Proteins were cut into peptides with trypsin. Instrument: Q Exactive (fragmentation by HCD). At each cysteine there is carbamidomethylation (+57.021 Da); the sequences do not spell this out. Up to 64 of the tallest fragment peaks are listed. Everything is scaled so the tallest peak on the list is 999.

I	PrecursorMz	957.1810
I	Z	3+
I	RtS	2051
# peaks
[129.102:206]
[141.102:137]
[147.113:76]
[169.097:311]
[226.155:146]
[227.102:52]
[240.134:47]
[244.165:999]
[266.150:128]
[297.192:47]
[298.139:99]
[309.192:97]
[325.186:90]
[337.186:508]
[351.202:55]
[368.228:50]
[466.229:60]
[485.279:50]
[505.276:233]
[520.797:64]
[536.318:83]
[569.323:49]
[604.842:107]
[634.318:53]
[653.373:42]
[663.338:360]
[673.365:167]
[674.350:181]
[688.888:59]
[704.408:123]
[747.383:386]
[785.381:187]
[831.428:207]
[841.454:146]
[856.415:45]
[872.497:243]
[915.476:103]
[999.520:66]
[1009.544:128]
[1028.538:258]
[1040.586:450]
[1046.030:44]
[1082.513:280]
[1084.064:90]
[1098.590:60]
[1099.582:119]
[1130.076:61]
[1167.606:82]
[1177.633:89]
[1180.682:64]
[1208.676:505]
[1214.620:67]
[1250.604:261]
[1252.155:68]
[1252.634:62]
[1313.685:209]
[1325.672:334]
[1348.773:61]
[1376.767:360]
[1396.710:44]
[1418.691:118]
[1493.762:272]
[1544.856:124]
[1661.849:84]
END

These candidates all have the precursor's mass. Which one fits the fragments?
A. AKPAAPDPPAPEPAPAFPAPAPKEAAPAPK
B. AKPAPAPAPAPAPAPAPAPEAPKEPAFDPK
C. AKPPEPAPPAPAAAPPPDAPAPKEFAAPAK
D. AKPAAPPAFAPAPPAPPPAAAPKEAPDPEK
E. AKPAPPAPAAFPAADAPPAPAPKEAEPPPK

Select B (AKPAPAPAPAPAPAPAPAPEAPKEPAFDPK).

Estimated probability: 98%
Interpreted peaks: y1-H2O (129.102) | internal PA-CO (141.102) | y1 (147.113) | internal PA (169.097) | y2-H2O (226.155) | internal PE (227.102) | internal APA (240.134) | y2 (244.165) | internal PAP (266.150) | b3 (297.192) | internal APE (298.139) | internal PAPA (337.186) | b4-NH3 (351.202) | b4 (368.228) | internal PAPEA (466.229) | b11++ (485.279) | internal PAPAPA (505.276) | b12++ (520.797) | b6 (536.318) | b13++ (569.323) | b14++ (604.842) | b15++ (653.373) | y12++ (663.338) | y6 (674.350) | b16++ (688.888) | b8 (704.408) | y14++ (747.383) | y7-H2O (785.381) | y16++ (831.428) | b10 (872.497) | y18++ (915.476) | y20++ (999.520) | y9 (1028.538) | b12 (1040.586) | b24++ (1098.590) | y10 (1099.582) | y24++ (1167.606) | a14 (1180.682) | b14 (1208.676) | b28++ (1313.685) | y12 (1325.672) | a16 (1348.773) | b16 (1376.767) | y13 (1396.710) | y14 (1493.762) | b18 (1544.856) | y16 (1661.849)